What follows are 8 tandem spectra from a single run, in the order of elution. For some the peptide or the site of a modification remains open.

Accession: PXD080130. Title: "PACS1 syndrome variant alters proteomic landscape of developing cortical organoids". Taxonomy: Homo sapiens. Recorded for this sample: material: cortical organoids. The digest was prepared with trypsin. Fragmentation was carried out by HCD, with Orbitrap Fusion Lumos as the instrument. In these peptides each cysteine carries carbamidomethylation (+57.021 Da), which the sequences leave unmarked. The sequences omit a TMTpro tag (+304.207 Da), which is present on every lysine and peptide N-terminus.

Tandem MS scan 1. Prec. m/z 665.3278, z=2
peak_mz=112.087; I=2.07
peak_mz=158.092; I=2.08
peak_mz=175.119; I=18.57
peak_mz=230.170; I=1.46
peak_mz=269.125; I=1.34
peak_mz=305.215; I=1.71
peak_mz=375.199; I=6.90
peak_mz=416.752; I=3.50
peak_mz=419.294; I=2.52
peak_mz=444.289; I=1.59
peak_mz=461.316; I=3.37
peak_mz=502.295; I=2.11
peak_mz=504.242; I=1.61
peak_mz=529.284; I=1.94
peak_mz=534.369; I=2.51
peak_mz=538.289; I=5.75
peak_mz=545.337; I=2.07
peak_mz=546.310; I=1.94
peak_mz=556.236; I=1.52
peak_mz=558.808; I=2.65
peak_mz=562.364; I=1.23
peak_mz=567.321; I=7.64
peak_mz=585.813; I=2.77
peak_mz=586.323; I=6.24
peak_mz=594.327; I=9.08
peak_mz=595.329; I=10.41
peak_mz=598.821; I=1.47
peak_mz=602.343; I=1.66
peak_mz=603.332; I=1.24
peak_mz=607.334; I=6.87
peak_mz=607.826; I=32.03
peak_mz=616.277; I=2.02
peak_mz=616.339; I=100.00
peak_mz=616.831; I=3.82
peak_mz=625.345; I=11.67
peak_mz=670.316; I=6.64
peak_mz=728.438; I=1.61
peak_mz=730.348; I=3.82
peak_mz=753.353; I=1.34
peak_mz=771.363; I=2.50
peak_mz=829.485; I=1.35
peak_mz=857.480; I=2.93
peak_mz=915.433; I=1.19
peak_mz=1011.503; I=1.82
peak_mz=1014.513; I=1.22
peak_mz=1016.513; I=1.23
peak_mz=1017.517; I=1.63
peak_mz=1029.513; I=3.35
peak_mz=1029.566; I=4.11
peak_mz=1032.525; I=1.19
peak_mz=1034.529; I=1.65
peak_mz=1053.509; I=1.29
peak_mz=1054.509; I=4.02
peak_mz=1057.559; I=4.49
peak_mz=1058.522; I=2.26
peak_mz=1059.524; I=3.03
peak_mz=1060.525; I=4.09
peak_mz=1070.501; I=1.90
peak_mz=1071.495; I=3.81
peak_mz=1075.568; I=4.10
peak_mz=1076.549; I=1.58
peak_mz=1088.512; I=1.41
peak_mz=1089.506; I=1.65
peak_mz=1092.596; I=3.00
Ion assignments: y1 +R (175.119), y3 +AE (375.199), y4 +E (504.242), b1 +R (461.316), b2 +T (562.364), y1-NH3 (158.092), y6-H3PO4 (670.316), y7-H3PO4 (771.363), b2-NH3 (545.337), b4-H3PO4 (728.438), b5-H3PO4 (857.480), b7-H3PO4 (1057.559), b7-H3PO4²⁺ (529.284), a2 (534.369), precursor-H3PO4²⁺ (616.339), R-NH3 immonium (112.087), cleaved tag (305.215)
Leading candidate: RTPS[Phospho]EAER, 0.99

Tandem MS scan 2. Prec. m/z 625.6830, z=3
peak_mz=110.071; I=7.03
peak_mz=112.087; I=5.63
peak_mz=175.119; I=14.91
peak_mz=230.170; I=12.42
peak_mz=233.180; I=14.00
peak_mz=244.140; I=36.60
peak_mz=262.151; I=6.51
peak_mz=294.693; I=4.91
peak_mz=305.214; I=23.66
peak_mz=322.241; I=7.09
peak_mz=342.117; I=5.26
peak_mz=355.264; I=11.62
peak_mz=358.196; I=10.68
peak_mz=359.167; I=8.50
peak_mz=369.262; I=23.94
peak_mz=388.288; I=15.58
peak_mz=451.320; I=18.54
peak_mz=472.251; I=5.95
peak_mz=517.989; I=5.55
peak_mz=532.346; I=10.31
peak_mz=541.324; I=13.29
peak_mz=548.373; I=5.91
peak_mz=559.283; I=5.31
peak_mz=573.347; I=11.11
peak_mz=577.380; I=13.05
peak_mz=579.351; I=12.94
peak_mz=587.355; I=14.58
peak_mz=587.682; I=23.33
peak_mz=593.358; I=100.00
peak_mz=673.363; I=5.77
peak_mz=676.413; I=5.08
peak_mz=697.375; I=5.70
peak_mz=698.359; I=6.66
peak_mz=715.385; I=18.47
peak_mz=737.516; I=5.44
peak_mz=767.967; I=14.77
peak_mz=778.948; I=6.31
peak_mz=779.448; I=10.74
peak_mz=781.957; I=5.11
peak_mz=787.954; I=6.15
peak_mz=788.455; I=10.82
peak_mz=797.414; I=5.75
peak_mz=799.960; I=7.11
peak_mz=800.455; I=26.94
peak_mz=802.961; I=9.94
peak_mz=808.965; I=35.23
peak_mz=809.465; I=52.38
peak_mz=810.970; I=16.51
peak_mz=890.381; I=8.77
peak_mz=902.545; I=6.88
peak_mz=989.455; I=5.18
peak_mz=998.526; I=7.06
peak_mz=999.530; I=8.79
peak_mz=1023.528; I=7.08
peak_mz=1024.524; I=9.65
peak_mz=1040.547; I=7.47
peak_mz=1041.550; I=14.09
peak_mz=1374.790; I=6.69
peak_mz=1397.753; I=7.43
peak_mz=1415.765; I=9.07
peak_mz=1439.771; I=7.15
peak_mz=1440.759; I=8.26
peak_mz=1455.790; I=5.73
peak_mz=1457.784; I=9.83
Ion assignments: y1 +R (175.119), y2 +S[Phospho] (342.117), b1 +K (737.516), b1²⁺ (369.262), y2-H3PO4 (244.140), y3-H3PO4 (359.167), y6-H3PO4 (715.385), y6-H3PO4²⁺ (358.196), y8-H3PO4²⁺ (472.251), y9-H3PO4 (1040.547), R-NH3 immonium (112.087), cleaved tag (305.214)
Leading candidate: KPIDSLRDS[Phospho]R, 0.98

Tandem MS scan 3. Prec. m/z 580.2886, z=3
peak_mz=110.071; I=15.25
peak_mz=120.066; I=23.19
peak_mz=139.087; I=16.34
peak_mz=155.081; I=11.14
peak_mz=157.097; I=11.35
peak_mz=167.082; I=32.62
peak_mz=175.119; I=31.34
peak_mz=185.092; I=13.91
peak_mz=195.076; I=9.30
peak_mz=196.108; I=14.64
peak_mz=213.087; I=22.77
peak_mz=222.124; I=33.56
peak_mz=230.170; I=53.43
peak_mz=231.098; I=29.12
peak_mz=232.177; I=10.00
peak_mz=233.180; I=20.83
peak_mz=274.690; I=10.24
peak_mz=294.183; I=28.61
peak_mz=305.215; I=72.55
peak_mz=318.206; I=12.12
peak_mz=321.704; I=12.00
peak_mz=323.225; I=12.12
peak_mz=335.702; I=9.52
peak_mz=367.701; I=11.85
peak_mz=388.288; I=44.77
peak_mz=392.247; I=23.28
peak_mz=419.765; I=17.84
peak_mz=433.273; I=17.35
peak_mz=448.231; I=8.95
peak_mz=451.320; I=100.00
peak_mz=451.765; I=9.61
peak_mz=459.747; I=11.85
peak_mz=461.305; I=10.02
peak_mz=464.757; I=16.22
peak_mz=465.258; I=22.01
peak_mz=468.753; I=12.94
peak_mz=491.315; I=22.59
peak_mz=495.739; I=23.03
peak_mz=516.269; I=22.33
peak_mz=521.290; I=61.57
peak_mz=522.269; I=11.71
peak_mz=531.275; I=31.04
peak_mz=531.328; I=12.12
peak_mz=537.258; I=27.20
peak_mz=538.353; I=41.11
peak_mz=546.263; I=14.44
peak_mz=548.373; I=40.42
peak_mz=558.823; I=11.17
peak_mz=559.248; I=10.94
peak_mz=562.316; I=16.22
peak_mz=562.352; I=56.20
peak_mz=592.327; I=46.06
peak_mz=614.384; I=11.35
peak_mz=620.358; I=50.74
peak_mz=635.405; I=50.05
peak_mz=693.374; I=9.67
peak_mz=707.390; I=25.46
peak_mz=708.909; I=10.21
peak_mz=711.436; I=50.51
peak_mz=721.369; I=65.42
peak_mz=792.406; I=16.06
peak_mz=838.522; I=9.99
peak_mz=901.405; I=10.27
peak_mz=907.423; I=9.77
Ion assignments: y1 +K (451.320), y2 +P (548.373), y2²⁺ (274.690), y3 +S (635.405), y3²⁺ (318.206), b1 +S (392.247), b2 +E (521.290), cleaved tag (305.215)
Leading candidate: SETS[Phospho]WESPK, 0.70; else SET[Phospho]SWESPK, 0.30
Localization is not certain.

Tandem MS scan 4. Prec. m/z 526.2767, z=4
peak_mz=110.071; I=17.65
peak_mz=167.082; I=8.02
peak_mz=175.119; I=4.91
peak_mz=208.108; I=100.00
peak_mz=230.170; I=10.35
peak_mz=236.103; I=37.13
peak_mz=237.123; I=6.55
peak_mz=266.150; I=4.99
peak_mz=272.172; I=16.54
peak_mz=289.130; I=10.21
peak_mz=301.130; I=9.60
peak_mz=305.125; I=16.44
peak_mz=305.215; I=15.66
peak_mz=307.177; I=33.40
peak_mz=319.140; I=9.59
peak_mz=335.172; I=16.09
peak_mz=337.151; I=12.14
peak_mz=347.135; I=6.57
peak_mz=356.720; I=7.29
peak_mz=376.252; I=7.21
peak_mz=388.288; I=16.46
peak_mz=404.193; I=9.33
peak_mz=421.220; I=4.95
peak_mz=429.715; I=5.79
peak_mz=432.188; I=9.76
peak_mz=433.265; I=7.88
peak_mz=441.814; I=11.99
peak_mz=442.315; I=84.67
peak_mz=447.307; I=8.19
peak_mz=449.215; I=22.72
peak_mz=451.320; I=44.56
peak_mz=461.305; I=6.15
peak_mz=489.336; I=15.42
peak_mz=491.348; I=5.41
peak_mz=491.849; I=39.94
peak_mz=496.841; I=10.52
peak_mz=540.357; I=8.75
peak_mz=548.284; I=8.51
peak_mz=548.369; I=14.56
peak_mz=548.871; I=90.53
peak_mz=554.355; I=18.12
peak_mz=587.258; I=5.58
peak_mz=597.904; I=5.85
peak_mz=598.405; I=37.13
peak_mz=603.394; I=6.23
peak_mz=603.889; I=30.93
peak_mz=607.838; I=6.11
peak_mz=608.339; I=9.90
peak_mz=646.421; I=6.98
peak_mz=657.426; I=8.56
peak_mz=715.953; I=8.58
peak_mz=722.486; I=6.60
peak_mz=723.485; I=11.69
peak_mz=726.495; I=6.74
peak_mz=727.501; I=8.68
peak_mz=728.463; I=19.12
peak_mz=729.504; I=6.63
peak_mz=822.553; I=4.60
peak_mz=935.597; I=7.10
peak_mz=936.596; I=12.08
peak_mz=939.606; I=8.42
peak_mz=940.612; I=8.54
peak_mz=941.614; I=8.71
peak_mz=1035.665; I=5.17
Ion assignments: y1 +R (175.119), y2 +P (272.172), y15⁴⁺ (404.193), b1 +A (376.252), b2 +L (489.336), b4 +PA (657.426), b5 +A (728.463), b6²⁺ +H (433.265), y8-H3PO4²⁺ (429.715), H immonium (110.071), cleaved tag (305.215)
Leading candidate: ALPAAHIPAPPHEGS[Phospho]PR, 0.90

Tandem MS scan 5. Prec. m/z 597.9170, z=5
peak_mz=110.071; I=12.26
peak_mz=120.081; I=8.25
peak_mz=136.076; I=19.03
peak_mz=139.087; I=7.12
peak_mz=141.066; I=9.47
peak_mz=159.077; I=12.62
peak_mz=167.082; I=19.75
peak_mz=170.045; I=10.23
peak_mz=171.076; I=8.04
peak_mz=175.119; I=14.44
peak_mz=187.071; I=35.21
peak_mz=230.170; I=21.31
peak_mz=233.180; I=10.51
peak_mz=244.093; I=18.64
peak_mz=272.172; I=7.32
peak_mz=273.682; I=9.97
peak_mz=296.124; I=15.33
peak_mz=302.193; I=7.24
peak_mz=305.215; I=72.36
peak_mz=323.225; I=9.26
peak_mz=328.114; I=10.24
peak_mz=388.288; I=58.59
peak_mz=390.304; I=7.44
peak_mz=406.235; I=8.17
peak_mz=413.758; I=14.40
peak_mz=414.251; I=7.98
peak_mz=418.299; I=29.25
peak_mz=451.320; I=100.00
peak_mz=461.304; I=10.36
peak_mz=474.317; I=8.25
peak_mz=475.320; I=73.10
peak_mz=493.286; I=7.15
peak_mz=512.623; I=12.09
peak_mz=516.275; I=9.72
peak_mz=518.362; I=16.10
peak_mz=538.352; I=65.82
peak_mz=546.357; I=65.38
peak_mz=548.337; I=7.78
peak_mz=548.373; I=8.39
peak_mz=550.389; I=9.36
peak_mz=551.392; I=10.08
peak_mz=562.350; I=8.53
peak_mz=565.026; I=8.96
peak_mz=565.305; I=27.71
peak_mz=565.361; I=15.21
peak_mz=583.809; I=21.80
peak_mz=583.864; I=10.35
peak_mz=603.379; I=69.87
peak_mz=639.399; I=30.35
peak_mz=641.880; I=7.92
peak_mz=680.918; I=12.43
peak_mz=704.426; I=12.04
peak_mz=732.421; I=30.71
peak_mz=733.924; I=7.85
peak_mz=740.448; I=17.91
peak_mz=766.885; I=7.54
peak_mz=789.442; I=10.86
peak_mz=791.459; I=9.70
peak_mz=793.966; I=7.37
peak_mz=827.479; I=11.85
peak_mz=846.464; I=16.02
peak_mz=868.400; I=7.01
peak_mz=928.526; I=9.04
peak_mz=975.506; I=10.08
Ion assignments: y1 +K (451.320), y2 +S (538.352), y3 +T (639.399), y4 +T (740.448), y5 +S (827.479), y6 +T (928.526), y7²⁺ +K (680.918), y9²⁺ +PE (793.966), b1 +L (418.299), b2 +G (475.320), b3 +A (546.357), b4 +G (603.379), b5 +E (732.421), b6 +G (789.442), b7 +G (846.464), b8 +E (975.506), a1 (390.304), a3 (518.362), a5 (704.426), internal AS-H2O (141.066), internal AS (159.077), internal GE (187.071), internal GEG (244.093), internal EK (562.350), cleaved tag (305.215)
Leading candidate: LGAGEGGEASVS[Phospho]PEKTSTTSK, 0.65; else LGAGEGGEAS[Phospho]VSPEKTSTTSK, 0.30
Localization is not certain.

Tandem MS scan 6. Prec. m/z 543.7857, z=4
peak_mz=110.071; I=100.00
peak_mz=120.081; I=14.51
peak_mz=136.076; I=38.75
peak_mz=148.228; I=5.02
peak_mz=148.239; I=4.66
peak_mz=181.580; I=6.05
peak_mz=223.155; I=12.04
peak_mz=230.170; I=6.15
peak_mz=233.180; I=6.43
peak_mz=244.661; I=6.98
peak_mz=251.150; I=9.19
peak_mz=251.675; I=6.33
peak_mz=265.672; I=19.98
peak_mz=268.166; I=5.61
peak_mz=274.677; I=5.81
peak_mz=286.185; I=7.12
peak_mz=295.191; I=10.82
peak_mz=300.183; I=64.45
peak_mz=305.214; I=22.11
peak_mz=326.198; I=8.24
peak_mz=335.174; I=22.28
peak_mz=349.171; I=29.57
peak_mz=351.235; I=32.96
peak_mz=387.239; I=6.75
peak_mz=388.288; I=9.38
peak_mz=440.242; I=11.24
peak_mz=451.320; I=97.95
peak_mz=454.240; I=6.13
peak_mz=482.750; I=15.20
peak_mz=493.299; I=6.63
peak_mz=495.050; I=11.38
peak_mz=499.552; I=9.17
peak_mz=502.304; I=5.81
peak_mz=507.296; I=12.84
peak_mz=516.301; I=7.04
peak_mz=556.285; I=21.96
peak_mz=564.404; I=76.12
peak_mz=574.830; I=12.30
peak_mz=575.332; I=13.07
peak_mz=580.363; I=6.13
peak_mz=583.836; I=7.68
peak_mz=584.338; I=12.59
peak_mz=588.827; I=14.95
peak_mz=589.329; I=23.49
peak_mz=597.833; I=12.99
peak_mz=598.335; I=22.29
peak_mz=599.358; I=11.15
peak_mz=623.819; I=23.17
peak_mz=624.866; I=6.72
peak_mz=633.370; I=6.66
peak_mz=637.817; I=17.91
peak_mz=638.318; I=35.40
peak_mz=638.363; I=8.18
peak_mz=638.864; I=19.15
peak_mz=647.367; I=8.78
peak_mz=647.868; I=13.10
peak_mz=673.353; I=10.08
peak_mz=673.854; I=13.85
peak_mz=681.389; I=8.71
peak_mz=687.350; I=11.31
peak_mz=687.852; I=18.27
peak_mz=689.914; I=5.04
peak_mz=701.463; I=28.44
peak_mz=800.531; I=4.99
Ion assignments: y1 +K (451.320), y2 +L (564.404), y3 +H (701.463), y3²⁺ (351.235), y4 +V (800.531), b2-H3PO4²⁺ (265.672), b3-H3PO4²⁺ (349.171), b5-H3PO4²⁺ (454.240), b6-H3PO4²⁺ (482.750), b7-H3PO4²⁺ (556.285), b8-H3PO4²⁺ (637.817), b9-H3PO4²⁺ (687.350), internal HL-CO (223.155), internal HL (251.150), internal PLG (268.166), H immonium (110.071), F immonium (120.081), Y immonium (136.076), cleaved tag (305.214), b9-H3PO4²⁺+i (687.852)
Leading candidate: S[Phospho]RS[Phospho]PLGFYVHLK, 0.99

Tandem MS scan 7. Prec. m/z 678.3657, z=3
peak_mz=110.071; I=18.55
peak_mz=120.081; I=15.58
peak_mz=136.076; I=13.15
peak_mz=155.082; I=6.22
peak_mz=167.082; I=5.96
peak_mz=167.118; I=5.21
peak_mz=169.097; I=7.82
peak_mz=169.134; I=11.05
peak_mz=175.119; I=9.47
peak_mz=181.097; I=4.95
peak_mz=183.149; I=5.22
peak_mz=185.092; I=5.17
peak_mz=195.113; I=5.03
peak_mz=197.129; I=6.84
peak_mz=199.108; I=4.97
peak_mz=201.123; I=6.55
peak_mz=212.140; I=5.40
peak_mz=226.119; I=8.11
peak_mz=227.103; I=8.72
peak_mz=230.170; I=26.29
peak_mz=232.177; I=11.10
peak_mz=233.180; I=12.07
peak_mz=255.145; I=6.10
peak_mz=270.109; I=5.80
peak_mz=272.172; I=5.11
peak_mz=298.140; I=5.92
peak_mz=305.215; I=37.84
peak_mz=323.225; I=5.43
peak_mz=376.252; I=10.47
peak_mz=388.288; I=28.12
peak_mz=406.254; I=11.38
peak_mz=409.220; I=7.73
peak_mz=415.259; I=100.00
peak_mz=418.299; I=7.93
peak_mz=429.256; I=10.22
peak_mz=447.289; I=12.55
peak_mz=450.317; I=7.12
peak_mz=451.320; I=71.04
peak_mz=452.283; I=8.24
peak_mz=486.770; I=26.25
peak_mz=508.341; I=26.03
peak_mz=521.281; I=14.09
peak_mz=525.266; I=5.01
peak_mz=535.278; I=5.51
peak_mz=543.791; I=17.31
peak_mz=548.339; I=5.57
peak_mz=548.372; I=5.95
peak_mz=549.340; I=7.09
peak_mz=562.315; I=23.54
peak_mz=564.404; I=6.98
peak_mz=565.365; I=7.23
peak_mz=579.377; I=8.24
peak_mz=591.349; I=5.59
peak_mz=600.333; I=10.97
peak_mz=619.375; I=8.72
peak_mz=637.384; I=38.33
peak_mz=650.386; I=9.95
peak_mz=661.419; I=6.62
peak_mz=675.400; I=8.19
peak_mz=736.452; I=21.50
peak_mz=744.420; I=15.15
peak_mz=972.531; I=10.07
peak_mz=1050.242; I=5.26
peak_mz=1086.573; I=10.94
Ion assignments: y1 +K (451.320), y2 +G (508.341), y3 +E (637.384), y4 +V (736.452), b1 +A (376.252), b2 +A (447.289), b3 +D (562.315), b4 +I (675.400), y3-H2O (619.375), b5-H3PO4 (744.420), b7-H3PO4 (972.531), b8-H3PO4 (1086.573), cleaved tag (305.215)
Leading candidate: AADIS[Phospho]LDNLVEGK, 0.99

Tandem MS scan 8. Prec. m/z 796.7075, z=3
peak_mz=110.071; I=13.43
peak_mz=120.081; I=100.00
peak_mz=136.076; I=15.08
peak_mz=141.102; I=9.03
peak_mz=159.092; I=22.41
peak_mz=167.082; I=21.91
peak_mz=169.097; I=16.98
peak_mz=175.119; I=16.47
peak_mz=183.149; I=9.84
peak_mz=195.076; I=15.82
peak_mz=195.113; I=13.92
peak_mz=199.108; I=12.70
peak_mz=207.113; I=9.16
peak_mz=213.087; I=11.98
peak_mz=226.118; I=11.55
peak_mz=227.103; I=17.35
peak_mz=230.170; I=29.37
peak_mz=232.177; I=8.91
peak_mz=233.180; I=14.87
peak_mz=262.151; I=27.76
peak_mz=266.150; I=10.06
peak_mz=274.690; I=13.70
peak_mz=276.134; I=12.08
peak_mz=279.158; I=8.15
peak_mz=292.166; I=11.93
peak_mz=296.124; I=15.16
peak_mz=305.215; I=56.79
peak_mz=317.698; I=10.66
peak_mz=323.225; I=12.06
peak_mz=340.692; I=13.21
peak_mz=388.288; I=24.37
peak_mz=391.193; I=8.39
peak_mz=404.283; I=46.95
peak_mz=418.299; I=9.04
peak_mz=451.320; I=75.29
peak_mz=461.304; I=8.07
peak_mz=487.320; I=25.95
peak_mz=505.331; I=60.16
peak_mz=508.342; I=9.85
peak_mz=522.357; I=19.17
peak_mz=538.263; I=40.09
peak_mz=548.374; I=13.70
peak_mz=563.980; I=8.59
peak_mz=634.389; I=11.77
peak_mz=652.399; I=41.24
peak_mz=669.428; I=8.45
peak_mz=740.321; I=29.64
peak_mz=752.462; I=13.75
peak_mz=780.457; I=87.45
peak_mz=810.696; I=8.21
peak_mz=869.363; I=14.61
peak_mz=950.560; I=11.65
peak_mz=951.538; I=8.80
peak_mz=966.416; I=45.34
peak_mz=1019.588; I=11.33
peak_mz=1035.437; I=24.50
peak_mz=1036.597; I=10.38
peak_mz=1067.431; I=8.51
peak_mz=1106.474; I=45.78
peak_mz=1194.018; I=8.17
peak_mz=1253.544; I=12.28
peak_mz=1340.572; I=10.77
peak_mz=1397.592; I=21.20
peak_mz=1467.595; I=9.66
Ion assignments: y1 +R (175.119), y2 +S (262.151), y3 +E (391.193), y4 +F (538.263), y6 +SD (740.321), y7 +E (869.363), y8 +P (966.416), b1 +V (404.283), b2 +T (505.331), b3 +F (652.399), b4 +Q (780.457), b6 +IG (950.560), y9-H3PO4 (1035.437), y10-H3PO4 (1106.474), y11-H3PO4 (1253.544), y12-H3PO4 (1340.572), y13-H3PO4 (1397.592), b2-H2O (487.320), b3-H2O (634.389), b7-H2O (1019.588), a4 (752.462), internal PE-CO (199.108), internal PE (227.103), internal FQ (276.134), F immonium (120.081), cleaved tag (305.215)
Leading candidate: VTFQIGSFAS[Phospho]PESDFESR, 0.99